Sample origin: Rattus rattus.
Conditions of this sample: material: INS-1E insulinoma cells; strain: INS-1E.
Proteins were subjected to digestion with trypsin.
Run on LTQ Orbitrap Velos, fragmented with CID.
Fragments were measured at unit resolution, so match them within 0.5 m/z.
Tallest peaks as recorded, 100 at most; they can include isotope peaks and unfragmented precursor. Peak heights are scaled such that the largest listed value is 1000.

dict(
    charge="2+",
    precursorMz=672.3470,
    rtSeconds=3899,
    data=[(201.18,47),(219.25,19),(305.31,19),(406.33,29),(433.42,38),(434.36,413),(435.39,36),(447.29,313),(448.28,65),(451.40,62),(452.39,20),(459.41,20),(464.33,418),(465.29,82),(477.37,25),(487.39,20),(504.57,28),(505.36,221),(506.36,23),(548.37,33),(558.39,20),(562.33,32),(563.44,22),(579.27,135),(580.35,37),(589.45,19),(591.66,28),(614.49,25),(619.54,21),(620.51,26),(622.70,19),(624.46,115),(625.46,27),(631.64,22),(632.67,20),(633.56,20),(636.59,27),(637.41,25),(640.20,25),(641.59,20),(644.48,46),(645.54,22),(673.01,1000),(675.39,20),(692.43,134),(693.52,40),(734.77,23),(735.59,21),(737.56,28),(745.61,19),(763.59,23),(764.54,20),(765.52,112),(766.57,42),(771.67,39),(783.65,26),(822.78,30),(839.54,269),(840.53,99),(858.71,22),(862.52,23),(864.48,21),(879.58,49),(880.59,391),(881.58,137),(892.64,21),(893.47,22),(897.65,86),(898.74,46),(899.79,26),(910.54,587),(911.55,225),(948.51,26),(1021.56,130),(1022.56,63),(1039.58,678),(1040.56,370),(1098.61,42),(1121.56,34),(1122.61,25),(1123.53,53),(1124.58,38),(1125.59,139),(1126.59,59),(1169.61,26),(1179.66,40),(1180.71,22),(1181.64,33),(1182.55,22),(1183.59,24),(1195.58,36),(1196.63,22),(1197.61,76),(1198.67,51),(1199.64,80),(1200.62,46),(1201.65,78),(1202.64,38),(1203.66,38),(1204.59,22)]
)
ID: [iTRAQ8plex]-EAFIDW[Dioxidation]AR
P(correct): 90%
Modified residues: an iTRAQ 8-plex tag on the N-terminus and dioxidation on W6
Molecular formula: C54[13C]7H90N15[15N]O18
Monoisotopic mass: 1342.6824 Da
Intensity explained: 44%
Bond coverage: 7 of 7
Precursor neutral mass: 1342.679 Da
Peaks accounted for:
406.33  a1
434.36  b1
435.39  b1 iso1
464.33  y3
465.29  y3 iso1
477.37  a2
487.39  b2-H2O
505.36  b2
506.36  b2 iso1
562.33  y4-NH3
579.27  y4
580.35  y4 iso1
624.46  a3
675.39  y5-NH3
692.43  y5
693.52  y5 iso1
737.56  a4
765.52  b4
766.57  b4 iso1
839.54  y6
840.53  y6 iso1
862.52  b5-H2O
880.59  b5
881.58  b5 iso1
893.47  y7-NH3
910.54  y7
911.55  y7 iso1
1098.61  b6
1169.61  b7